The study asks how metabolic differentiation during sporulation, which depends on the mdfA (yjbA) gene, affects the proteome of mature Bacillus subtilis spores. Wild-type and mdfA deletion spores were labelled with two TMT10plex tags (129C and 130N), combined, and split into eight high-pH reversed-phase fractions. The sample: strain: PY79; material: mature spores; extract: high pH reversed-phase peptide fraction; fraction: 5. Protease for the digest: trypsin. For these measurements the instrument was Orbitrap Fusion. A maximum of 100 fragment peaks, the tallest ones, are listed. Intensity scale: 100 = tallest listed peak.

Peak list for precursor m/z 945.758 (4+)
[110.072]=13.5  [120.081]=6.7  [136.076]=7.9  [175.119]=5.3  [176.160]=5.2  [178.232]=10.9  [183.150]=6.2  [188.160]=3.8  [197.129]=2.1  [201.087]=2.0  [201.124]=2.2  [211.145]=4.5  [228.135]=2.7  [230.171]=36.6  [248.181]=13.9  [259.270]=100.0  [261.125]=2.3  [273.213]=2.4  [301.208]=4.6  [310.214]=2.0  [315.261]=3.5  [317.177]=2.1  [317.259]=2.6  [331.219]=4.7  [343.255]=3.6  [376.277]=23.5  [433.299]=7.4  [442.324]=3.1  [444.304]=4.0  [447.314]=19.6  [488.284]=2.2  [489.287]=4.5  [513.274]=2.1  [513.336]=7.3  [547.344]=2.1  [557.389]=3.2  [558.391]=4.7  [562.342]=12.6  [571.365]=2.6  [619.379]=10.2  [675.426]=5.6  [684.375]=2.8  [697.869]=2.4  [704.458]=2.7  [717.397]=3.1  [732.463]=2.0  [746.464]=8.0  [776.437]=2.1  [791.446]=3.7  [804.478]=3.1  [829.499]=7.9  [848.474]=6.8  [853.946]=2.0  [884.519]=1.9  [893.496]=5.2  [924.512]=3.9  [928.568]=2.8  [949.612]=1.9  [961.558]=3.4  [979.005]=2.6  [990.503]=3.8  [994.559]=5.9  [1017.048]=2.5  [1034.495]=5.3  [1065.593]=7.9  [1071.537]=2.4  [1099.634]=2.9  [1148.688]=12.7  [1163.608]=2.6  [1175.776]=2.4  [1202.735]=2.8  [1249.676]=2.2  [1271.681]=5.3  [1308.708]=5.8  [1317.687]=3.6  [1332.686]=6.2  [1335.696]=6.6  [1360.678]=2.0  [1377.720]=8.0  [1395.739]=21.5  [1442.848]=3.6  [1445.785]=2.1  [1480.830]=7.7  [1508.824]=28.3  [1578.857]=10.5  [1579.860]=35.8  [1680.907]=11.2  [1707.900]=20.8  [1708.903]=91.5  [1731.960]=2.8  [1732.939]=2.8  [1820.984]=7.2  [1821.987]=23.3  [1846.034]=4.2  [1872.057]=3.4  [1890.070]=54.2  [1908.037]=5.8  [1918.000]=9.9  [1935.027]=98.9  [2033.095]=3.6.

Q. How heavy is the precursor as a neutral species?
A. 3779.003 Da; that is (m/z − 1.00728) times 4.

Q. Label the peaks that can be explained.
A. [(376.277, "y1 +K(tmt)"), (447.314, "y2 +A"), (562.342, "y3 +D"), (675.426, "y4 +L"), (746.464, "y5 +A"), (893.496, "y6 +M(ox)"), (301.208, "b1 +(tmt)-A"), (547.344, "b3 +FV"), (1308.708, "b7"), (1395.739, "b8 +S"), (1508.824, "b9 +I"), (1579.860, "b10 +A"), (1708.903, "b11 +E"), (1821.987, "b12 +I"), (2033.095, "b14 +NP"), (1017.048, "b14 2+"), (829.499, "y6-CH4SO"), (928.568, "y7-CH4SO"), (1099.634, "y9-CH4SO"), (1271.681, "y11-CH4SO"), (1377.720, "b8-H2O"), (273.213, "a1"), (1480.830, "a9"), (1680.907, "a11"), (310.214, "PLV internal"), (120.081, "imm. F"), (230.171, "cleaved tag")]

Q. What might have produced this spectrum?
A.
1. (tmt)-AFVEK(tmt)DC(cam)SIAEINPLVVTGDGNVM(ox)ALDAK(tmt) 99%